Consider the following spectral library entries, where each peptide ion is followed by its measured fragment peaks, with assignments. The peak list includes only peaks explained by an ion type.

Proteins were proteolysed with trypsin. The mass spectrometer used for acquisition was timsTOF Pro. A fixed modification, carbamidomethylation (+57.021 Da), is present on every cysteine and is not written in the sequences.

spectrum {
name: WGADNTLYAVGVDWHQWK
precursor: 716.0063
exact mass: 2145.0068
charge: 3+
Mass	Relative intensity	ion
333.188	7	y2
441.209	4	y6-H2O++
443.238	14	y3-H2O
444.206	5	int. DNTL
461.247	12	y3
527.185	4	b5-NH3
577.787	9	y9++
598.306	22	y4
628.233	20	b6-NH3
645.260	13	b6
741.315	17	b7-NH3
784.383	22	y5
893.412	7	a8
899.414	39	y6
921.414	4	b8
975.418	17	b9-NH3
998.475	25	y7
1055.502	100	y8
1154.571	26	y9
1225.608	44	y10
1501.752	18	y12
1602.789	7	y13
1959.928	24	y17
}
ID confidence: 0.99